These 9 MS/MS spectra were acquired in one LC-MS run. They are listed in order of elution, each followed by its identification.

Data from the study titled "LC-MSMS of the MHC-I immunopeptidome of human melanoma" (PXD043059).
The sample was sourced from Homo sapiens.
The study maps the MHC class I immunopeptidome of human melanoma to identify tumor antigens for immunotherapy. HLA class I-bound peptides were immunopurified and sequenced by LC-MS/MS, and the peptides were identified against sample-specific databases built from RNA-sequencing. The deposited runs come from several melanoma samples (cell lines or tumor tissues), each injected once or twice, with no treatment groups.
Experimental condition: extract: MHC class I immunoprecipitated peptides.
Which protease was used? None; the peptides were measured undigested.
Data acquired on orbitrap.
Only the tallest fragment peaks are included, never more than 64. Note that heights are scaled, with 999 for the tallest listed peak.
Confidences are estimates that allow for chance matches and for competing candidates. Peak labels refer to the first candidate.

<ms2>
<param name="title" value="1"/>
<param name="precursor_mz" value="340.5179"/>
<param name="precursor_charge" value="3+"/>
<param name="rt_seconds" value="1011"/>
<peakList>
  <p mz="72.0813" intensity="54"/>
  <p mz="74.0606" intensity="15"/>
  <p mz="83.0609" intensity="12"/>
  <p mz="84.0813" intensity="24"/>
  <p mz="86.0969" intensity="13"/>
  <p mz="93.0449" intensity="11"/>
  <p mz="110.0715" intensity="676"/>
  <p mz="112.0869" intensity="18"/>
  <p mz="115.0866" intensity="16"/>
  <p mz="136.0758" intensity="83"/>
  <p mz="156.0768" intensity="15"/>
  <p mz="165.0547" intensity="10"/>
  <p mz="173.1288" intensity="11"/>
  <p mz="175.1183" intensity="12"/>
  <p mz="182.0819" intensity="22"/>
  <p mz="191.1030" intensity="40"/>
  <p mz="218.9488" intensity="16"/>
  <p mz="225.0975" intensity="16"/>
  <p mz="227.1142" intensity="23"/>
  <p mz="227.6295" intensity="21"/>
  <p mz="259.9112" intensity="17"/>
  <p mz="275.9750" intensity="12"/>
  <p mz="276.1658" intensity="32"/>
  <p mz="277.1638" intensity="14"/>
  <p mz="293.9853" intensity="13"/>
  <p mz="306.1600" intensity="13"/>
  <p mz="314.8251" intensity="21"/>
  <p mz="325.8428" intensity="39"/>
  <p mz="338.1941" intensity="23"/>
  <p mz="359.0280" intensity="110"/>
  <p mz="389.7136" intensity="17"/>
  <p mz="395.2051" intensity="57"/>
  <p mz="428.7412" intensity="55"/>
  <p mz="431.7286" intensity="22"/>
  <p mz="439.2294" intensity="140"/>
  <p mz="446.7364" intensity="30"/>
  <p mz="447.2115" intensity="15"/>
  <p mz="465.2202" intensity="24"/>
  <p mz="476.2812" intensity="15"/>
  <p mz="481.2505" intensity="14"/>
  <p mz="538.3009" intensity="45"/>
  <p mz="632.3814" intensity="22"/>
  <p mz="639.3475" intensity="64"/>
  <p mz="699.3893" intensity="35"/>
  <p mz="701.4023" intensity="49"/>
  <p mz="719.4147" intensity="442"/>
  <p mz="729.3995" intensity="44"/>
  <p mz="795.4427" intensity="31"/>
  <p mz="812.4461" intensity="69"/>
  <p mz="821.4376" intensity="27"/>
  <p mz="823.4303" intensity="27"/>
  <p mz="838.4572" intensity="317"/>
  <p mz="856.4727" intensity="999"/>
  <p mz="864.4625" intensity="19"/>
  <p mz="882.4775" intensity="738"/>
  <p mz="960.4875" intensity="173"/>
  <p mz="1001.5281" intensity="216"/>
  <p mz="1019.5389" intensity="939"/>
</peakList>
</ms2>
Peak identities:
1019.5389  parent
882.4775  y7
110.0715  imm H
838.4572  b7
439.2294  y3
136.0758  imm Y
639.3475  y5
72.0813  imm V
538.3009  y4
191.1030  b3^2
795.4427  y6
821.4376  b7-NH3
465.2202  b4-NH3
182.0819  y1
864.4625  y7-H2O
112.0869  imm R-NH3
389.7136  y6-NH3^2
225.0975  b2
74.0606  imm T
Suggested sequence: HSRTVTRY - 99%
Measured neutral mass: 1018.532 Da

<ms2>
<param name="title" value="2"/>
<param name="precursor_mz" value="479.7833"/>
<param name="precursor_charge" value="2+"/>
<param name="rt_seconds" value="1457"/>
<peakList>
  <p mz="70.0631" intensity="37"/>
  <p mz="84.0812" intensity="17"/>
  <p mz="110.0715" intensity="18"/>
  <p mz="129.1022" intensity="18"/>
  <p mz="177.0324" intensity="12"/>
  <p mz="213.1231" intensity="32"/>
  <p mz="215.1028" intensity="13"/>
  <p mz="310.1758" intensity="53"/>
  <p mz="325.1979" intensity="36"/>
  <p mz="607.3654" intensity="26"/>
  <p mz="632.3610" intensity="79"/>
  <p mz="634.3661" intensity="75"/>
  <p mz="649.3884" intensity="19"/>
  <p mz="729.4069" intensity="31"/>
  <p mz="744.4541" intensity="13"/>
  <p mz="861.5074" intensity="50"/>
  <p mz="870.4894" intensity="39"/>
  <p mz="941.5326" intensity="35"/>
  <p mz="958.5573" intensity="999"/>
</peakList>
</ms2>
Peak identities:
958.5573  parent
632.3610  b6-NH3
634.3661  y6
310.1758  y3
870.4894  y8-NH3
70.0631  imm P
325.1979  b3
213.1231  y2
649.3884  b6
Suggested sequence: APRPARPPP - 90%
Measured neutral mass: 957.552 Da

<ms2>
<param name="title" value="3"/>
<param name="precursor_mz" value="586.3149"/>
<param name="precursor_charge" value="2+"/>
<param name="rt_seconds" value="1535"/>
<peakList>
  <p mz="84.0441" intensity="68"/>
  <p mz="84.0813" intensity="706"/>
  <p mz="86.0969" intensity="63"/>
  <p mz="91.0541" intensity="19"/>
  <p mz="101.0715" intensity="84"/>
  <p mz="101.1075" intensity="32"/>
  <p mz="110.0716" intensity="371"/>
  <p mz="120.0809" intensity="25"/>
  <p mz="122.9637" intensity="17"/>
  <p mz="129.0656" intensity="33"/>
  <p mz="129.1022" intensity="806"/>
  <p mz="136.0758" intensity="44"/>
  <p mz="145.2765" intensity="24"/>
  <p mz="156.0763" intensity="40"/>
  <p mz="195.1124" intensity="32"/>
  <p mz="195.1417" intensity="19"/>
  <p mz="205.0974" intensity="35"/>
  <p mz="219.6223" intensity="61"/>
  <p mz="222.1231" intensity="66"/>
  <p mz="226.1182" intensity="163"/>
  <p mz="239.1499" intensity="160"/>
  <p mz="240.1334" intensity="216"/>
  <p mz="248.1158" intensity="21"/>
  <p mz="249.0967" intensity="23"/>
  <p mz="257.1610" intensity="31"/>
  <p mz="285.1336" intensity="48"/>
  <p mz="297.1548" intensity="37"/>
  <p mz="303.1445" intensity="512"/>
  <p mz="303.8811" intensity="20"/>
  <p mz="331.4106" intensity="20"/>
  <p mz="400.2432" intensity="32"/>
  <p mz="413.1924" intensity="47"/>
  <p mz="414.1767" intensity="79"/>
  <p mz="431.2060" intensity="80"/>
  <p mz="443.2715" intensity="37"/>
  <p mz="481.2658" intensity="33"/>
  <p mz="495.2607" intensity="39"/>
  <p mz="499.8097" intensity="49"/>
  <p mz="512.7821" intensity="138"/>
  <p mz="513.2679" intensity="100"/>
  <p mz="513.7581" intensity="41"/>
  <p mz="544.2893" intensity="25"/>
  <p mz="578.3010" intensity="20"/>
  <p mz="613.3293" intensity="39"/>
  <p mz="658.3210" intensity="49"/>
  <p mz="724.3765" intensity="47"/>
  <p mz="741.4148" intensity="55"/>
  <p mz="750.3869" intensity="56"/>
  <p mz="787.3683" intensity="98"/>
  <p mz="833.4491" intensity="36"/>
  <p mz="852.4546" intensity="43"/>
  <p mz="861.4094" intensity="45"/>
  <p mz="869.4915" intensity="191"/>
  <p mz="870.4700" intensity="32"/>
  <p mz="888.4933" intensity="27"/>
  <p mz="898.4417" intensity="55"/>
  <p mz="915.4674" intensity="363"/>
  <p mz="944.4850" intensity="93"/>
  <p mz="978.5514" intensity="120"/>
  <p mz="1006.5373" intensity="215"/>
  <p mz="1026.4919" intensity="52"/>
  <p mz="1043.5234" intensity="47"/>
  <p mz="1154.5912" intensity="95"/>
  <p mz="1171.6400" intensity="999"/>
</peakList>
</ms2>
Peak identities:
84.0813  imm K-NH3
303.1445  y2
110.0716  imm H
915.4674  y7
240.1334  b2-NH3
1006.5373  b8
869.4915  b7
239.1499  b2-H2O
978.5514  a8
513.2679  y8-H2O^2
787.3683  y6
101.0715  imm Q
431.2060  y3
414.1767  y3-NH3
84.0441  imm E-H2O
86.0969  imm L/I
898.4417  y7-NH3
741.4148  b6
1026.4919  y8-NH3
658.3210  y5
285.1336  y2-H2O
1043.5234  y8
413.1924  y3-H2O
852.4546  b7-NH3
513.7581  y8-NH3^2
495.2607  b8-NH3^2
101.1075  a1
257.1610  b2
544.2893  y4
120.0809  imm F
Suggested sequence: KQKENIQHF - 99%
Measured neutral mass: 1170.615 Da

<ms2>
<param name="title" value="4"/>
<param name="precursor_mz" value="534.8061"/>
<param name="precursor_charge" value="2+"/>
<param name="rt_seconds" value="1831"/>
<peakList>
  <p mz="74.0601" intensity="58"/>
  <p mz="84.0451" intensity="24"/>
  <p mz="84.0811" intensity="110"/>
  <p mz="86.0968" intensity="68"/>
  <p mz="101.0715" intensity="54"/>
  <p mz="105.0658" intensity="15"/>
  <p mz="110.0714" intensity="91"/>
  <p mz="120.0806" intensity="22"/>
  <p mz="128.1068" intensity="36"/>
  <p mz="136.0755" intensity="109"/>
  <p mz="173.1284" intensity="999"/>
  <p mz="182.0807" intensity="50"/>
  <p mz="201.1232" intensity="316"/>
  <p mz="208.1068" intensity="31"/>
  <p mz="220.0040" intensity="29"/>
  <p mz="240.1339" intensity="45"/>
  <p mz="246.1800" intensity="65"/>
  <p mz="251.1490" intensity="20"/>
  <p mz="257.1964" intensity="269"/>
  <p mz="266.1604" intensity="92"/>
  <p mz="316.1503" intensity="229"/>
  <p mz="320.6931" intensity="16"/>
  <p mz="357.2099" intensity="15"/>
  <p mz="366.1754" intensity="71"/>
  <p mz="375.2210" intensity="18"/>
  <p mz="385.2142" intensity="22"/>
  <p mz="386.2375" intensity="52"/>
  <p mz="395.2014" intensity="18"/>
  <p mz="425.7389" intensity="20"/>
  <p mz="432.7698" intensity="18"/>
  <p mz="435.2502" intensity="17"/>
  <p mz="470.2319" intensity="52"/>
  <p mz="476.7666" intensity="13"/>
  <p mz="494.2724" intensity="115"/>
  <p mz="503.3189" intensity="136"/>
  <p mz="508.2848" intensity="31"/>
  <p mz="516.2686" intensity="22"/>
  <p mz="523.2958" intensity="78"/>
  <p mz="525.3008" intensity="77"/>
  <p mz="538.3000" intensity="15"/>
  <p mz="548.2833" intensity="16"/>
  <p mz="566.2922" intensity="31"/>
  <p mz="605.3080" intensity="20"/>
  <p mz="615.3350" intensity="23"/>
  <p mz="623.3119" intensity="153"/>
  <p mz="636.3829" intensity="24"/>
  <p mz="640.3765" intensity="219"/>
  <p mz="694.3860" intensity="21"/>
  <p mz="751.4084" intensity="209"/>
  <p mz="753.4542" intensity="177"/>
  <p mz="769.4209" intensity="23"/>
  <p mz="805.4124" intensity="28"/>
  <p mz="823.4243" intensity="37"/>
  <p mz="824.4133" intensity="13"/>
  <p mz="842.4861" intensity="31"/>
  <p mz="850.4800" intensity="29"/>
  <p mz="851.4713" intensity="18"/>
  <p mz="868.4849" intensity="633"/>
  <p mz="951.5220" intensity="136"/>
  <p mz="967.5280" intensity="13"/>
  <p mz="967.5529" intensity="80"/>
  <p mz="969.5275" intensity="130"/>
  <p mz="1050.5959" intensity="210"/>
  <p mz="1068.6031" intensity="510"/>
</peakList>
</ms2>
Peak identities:
173.1284  a2
868.4849  y7
1068.6031  parent
201.1232  b2
316.1503  b3
640.3765  y5
753.4542  y6
951.5220  b8
503.3189  y4
494.2724  internal DIHK
84.0811  imm K-NH3
266.1604  internal HK
110.0714  imm H
967.5529  y8
523.2958  internal HKEK
366.1754  internal DIH
86.0968  imm L/I
246.1800  y2
74.0601  a1
386.2375  internal KEK
823.4243  b7
566.2922  b5
508.2848  internal IHKE
850.4800  y7-H2O
805.4124  b7-H2O
84.0451  imm E-H2O
694.3860  b6
425.7389  y7-H2O^2
251.1490  internal IH
851.4713  y7-NH3
375.2210  y3
395.2014  internal HKE
548.2833  b5-H2O
320.6931  y5^2
538.3000  a5
357.2099  y3-H2O
Suggested sequence: TVDIHKEKV - 99%
Measured neutral mass: 1067.598 Da

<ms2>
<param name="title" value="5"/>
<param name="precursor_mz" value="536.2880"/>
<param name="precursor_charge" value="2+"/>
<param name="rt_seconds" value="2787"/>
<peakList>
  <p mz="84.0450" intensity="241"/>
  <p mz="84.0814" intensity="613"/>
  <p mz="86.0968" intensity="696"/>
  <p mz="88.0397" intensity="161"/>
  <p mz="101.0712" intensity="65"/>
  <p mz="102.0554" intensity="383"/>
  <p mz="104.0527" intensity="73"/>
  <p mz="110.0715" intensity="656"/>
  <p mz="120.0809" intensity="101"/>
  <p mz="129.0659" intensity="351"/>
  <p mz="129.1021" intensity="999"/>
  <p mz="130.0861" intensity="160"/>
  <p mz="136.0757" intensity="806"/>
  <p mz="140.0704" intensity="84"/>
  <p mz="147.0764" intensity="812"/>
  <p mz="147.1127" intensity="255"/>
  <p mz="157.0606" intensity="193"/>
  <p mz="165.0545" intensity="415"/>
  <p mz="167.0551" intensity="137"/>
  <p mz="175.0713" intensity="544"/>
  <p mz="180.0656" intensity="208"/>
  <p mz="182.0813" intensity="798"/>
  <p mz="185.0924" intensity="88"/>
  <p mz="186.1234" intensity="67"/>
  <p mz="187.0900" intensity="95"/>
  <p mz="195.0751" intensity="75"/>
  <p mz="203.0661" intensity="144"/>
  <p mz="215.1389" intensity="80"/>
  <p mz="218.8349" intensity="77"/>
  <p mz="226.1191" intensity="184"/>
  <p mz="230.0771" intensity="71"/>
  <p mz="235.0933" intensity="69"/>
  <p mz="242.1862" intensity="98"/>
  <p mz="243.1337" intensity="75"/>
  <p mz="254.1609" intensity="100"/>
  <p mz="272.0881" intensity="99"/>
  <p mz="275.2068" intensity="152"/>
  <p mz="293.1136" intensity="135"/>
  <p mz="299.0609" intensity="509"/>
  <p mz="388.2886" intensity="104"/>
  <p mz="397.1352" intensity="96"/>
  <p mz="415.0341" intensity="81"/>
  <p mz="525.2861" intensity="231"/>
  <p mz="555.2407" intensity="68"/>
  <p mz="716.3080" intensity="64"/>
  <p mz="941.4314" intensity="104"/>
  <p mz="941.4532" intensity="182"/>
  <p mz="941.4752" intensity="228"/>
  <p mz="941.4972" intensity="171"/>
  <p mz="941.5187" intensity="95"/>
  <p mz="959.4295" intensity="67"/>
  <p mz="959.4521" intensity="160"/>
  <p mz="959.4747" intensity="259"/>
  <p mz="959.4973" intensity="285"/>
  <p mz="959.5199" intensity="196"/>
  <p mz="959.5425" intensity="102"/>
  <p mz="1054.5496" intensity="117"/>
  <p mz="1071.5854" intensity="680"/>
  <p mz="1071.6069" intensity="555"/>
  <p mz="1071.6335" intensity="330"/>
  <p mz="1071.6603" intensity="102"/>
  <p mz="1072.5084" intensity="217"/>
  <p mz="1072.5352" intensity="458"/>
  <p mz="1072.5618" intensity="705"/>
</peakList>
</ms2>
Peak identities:
129.1021  y1-H2O
86.0968  imm L/I
84.0814  imm K-NH3
102.0554  imm E
147.1127  y1
84.0450  a1
88.0397  imm D
130.0861  y1-NH3
275.2068  y2
388.2886  y3
185.0924  a2
195.0751  b2-H2O
555.2407  b5
101.0712  imm Q
Suggested sequence: (-17.03)-QTDNLELKK - 90%
Measured neutral mass: 1070.561 Da

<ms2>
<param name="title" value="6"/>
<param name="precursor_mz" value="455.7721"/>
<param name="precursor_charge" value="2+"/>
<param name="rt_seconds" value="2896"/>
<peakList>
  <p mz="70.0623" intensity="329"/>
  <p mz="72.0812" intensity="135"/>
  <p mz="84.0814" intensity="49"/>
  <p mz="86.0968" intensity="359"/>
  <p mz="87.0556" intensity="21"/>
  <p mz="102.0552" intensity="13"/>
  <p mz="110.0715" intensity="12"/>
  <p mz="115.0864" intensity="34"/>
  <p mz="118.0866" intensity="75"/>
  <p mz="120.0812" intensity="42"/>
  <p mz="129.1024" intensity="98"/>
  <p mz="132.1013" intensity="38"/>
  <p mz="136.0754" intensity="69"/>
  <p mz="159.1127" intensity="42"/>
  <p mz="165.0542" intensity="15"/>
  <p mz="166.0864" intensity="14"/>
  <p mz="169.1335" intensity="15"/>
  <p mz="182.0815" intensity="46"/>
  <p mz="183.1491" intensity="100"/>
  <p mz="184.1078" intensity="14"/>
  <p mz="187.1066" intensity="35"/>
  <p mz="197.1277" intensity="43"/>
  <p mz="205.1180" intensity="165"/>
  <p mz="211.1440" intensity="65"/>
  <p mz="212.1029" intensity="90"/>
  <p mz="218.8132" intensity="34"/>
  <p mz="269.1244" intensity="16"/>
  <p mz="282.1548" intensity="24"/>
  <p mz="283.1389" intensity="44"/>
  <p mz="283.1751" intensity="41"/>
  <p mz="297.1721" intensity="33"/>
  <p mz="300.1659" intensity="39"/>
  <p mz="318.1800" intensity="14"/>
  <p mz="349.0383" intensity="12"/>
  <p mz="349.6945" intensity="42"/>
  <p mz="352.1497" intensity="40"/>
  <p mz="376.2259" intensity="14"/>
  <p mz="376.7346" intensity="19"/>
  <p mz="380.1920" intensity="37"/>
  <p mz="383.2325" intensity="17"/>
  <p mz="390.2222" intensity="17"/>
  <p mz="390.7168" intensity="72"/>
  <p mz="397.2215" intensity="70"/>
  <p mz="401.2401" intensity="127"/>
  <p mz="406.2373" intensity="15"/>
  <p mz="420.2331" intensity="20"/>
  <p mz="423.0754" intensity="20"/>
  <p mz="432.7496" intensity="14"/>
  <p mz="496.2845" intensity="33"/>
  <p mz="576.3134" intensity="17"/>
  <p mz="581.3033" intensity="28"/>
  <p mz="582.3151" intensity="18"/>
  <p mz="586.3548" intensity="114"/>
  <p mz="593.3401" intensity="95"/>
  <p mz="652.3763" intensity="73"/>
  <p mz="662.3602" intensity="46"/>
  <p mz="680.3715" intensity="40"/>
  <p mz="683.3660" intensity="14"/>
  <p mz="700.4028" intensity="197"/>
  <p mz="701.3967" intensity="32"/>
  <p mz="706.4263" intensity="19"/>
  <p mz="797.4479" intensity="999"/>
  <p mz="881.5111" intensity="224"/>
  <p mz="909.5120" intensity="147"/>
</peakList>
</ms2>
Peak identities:
797.4479  y8
86.0968  imm L/I
700.4028  y7
205.1180  y2
72.0812  imm V
401.2401  y4
586.3548  y6
183.1491  a2
593.3401  internal PNGKPV
212.1029  internal PN
118.0866  y1
390.7168  y8-NH3^2
397.2215  internal PNGK
211.1440  b2
84.0814  imm K-NH3
197.1277  internal PV
283.1751  internal GKP
300.1659  internal NGK
187.1066  y2-H2O
87.0556  imm N
706.4263  b7
390.2222  y8-H2O^2
383.2325  y4-H2O
269.1244  internal PNG
169.1335  internal PV-CO
683.3660  y7-NH3
184.1078  internal PN-CO
Suggested sequence: LPNGKPVSV - 99%
Measured neutral mass: 909.530 Da

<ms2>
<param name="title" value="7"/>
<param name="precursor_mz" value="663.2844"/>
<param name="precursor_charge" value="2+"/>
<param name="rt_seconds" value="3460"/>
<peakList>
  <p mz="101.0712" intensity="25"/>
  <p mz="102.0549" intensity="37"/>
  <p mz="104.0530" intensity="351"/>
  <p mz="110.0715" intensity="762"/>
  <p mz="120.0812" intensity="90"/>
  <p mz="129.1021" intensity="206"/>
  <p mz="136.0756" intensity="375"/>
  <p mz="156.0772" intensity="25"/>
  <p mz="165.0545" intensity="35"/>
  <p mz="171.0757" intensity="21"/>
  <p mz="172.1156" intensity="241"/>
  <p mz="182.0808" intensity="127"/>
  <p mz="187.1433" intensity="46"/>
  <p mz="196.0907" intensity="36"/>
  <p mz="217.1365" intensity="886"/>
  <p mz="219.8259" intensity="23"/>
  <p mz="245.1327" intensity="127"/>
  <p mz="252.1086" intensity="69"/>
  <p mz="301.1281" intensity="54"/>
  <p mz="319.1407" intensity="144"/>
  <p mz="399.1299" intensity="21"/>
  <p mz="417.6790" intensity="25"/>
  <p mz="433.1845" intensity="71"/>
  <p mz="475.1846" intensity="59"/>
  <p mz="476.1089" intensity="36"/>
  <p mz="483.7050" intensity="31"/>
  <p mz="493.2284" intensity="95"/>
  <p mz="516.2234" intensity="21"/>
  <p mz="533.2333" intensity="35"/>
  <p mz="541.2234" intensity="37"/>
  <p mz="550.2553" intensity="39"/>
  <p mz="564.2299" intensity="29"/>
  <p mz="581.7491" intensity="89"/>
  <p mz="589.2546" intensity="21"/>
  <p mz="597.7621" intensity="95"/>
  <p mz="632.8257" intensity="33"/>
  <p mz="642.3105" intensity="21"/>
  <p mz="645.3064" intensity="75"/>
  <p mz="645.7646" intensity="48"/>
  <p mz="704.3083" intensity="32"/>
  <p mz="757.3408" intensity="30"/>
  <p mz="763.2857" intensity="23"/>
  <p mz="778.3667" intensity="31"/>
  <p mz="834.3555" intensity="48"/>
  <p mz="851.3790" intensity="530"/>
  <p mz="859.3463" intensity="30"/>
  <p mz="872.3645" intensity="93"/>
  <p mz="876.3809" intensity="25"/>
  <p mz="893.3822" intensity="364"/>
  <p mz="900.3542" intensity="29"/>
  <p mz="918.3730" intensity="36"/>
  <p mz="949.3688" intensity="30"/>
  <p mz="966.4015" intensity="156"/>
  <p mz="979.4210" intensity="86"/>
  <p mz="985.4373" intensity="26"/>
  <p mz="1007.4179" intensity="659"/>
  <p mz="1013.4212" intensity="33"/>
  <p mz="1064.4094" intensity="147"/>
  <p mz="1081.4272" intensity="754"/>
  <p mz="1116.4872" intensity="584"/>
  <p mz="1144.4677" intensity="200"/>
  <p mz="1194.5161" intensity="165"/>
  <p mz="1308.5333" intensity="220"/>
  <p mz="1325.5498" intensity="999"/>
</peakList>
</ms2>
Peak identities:
1325.5498  parent
217.1365  a2
110.0715  imm H
1081.4272  y8
1007.4179  b8
1116.4872  a9
851.3790  y6
136.0756  imm Y
893.3822  b7
104.0530  imm M
1144.4677  b9
1194.5161  y9
966.4015  y7
1064.4094  y8-NH3
319.1407  y2
182.0808  y1
245.1327  b2
597.7621  y9^2
120.0812  imm F
433.1845  y3
252.1086  internal NH
475.1846  b4
301.1281  y2-H2O
834.3555  y6-NH3
541.2234  y8^2
704.3083  y5
778.3667  b6
483.7050  y7^2
949.3688  y7-NH3
564.2299  b9-NH3^2
417.6790  y6-NH3^2
589.2546  y9-NH3^2
Suggested sequence: MLDDFRDNHY - 99%
Measured neutral mass: 1324.554 Da

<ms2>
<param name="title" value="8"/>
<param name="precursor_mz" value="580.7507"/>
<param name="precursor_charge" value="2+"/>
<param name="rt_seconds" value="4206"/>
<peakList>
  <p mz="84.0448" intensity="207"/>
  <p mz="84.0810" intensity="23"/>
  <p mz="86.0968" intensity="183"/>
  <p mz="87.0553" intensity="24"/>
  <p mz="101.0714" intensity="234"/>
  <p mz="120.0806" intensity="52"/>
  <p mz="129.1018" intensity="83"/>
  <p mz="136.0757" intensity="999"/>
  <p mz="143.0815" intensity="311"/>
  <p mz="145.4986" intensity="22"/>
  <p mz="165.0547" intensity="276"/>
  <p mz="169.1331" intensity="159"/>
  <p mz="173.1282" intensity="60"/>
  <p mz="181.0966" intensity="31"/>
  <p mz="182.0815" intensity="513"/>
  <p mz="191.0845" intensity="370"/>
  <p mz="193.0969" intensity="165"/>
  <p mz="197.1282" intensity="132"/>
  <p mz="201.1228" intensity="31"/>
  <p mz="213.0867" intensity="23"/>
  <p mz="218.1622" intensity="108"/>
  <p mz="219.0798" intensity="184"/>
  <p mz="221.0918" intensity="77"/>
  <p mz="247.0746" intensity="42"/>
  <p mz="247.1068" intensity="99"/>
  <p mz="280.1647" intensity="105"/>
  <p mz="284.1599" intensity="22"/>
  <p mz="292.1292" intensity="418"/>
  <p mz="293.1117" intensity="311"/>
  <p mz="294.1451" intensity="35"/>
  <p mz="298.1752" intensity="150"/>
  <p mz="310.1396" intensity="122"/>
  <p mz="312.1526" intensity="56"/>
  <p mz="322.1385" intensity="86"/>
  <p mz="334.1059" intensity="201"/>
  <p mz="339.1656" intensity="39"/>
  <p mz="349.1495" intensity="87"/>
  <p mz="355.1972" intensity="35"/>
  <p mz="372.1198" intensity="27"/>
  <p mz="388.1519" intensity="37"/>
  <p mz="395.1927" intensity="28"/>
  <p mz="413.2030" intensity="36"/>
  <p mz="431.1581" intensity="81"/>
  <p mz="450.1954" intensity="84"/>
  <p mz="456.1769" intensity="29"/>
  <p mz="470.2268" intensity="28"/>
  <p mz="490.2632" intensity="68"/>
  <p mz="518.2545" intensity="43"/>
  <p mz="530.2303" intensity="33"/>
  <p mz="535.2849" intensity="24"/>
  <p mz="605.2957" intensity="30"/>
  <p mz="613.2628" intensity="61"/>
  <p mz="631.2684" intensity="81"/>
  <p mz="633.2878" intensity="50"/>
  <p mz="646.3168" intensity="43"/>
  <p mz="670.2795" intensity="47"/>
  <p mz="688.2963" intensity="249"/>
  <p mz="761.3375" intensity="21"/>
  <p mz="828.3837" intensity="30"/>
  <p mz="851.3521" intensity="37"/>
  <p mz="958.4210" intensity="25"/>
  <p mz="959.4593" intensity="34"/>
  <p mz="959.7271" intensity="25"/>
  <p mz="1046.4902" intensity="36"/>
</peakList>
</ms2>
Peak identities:
136.0757  imm Y
182.0815  y1
292.1292  y2-H2O
191.0845  a2
293.1117  y2-NH3
688.2963  b7
101.0714  imm Q
84.0448  imm Q-NH3
334.1059  b3
219.0798  b2
193.0969  internal GY-CO
169.1331  internal PV-CO
298.1752  internal PVT
197.1282  internal PV
310.1396  y2
280.1647  internal PVT-H2O
349.1495  internal GYQ
322.1385  internal TGY
450.1954  internal TGYQ
431.1581  b4
631.2684  b6
221.0918  internal GY
613.2628  b6-H2O
173.1282  internal VT-CO
312.1526  internal DPV
670.2795  b7-H2O
646.3168  internal PVTGYQ
247.0746  internal MD
851.3521  b8
413.2030  internal DPVT
355.1972  internal PVTG
530.2303  b5
201.1228  internal VT
456.1769  y3-NH3
213.0867  internal DP
Suggested sequence: SMDPVTGYQY - 99%
Measured neutral mass: 1159.487 Da

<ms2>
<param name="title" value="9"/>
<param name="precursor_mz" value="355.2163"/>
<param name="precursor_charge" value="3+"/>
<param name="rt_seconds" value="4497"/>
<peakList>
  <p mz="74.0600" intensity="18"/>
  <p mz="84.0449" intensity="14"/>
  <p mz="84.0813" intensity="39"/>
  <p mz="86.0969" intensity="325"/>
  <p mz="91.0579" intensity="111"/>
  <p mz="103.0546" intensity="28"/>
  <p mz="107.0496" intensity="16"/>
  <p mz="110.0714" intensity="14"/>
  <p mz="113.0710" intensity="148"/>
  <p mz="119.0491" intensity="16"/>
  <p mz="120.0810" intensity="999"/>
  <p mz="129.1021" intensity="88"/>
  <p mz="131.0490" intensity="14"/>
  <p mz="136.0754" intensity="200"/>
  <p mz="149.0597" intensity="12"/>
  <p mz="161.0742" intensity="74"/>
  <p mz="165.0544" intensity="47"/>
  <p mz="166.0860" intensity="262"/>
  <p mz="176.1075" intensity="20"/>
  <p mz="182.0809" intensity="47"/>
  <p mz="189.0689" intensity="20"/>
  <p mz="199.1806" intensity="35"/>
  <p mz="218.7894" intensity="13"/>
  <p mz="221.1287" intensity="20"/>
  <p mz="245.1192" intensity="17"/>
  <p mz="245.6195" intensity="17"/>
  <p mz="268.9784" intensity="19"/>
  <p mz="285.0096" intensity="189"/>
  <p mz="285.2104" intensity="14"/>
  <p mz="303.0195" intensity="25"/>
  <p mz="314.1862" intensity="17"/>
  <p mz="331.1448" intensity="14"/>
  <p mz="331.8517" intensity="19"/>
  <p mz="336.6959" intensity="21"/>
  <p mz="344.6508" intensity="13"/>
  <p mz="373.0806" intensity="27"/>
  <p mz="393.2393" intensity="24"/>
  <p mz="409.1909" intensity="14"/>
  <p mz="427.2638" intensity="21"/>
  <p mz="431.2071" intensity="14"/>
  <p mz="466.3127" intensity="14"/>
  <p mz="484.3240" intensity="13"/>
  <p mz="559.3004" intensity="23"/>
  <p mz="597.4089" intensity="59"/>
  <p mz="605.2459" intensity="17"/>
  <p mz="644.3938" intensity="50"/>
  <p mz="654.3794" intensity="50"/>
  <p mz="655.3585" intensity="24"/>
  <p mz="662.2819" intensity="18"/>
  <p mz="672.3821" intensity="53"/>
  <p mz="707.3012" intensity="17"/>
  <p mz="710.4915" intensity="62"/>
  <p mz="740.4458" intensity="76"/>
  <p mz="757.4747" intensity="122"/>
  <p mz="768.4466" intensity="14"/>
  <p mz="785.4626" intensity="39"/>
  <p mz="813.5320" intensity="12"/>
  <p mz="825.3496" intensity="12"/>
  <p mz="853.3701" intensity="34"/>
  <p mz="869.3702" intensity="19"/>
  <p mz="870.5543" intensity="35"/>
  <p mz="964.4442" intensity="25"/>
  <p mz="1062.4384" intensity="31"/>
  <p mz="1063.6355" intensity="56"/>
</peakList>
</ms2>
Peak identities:
120.0810  imm F
86.0969  imm L/I
166.0860  y1
757.4747  a7
161.0742  a2
1063.6355  parent
672.3821  b6
644.3938  a6
654.3794  b6-H2O
84.0813  imm K-NH3
785.4626  b7
393.2393  b7^2
655.3585  b6-NH3
559.3004  b5
336.6959  b6^2
189.0689  b2
768.4466  b7-NH3
431.2071  b4
484.3240  internal KNKI
Suggested sequence: GMKNKILIF - 99%
Measured neutral mass: 1062.627 Da